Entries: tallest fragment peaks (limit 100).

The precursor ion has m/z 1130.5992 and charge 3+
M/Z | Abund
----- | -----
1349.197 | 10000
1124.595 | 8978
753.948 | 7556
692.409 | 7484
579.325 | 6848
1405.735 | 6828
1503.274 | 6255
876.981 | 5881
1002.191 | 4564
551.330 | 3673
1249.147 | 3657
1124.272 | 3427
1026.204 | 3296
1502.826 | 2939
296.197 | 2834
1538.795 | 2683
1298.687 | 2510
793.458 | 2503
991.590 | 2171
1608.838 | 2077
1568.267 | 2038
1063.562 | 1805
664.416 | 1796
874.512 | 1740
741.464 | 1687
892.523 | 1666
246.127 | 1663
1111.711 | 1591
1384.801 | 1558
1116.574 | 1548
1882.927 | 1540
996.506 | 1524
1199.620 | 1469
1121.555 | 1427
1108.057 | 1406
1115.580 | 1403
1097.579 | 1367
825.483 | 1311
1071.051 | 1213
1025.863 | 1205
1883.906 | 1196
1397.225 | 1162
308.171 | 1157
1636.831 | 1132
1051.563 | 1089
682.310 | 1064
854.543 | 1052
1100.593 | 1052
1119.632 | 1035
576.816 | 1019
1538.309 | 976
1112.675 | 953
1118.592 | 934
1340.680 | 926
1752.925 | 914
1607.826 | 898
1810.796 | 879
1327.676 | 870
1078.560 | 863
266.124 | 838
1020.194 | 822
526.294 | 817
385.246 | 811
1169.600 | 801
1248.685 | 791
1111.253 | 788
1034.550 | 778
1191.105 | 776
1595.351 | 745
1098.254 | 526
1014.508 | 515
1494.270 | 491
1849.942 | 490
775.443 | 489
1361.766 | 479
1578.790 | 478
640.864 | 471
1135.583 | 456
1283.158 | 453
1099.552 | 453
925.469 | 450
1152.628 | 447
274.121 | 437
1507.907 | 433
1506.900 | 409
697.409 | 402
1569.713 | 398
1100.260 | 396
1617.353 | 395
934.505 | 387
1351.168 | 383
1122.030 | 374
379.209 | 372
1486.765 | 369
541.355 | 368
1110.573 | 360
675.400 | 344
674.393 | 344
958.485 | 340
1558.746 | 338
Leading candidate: no confident match
Precursor neutral mass: 3388.776 Da

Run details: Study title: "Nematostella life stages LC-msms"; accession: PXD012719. Species sampled: Nematostella vectensis. Proteins were cut into peptides with trypsin. Precursors were fragmented using HCD; instrument: Q Exactive.